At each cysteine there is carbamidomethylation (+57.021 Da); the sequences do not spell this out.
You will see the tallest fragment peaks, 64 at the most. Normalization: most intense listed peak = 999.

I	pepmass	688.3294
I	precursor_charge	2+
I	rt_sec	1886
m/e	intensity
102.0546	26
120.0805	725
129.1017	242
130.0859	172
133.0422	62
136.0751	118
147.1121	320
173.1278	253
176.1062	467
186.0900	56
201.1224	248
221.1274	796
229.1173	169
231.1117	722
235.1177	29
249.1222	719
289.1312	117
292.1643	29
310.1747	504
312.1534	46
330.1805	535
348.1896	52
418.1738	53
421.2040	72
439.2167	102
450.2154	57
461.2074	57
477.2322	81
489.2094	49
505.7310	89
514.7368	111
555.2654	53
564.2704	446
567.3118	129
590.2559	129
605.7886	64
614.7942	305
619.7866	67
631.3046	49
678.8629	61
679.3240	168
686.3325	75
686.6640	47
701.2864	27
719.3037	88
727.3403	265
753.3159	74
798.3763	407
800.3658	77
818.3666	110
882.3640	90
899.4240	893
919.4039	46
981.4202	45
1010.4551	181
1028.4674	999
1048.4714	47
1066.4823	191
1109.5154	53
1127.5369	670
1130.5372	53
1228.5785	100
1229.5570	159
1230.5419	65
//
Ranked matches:
* FTVETACKEYK [99%]
Precursor error: -3.4 ppm | Share of listed intensity explained: 86% | Source protein: DNA topoisomerase 2-beta (TOP2B, Q02880) | Location: 198-208 | Neutral mass: 1374.644 Da | Stretches of unproven order: none
Peaks accounted for:
mz,ion
1028.47,y(8)
899.42,y(7)
221.13,a(2)
120.08,immonium F
231.11,b(2)-H2O
249.12,b(2)
1127.54,y(9)
330.18,b(3)-H2O
310.17,y(2)
564.27,y(9)^2
798.38,y(6)
147.11,y(1)
614.79,y(10)^2
727.34,y(5)
173.13,internal TV-CO
201.12,internal TV
129.10,y(1)-H2O
1066.48,b(9)
1010.46,y(8)-H2O
130.09,y(1)-NH3
229.12,internal VE
679.32,p-H2O^2
567.31,y(4)
136.08,immonium Y
289.13,internal CK
514.74,y(8)^2
439.22,y(3)
1228.58,y(10)
505.73,y(8)-H2O^2
477.23,b(4)
421.20,y(3)-H2O
605.79,y(10)-H2O^2
133.04,immonium C(cam)
450.22,y(7)^2
1109.52,y(9)-H2O
555.27,y(9)-H2O^2
418.17,internal CKE
348.19,b(3)
489.21,internal ACKE
631.30,b(6)-H2O
1048.47,b(9)-H2O
292.16,y(2)-H2O
102.05,immonium E

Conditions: The specimen is from Homo sapiens. Proteolysis was carried out with trypsin. Fragmentation = HCD.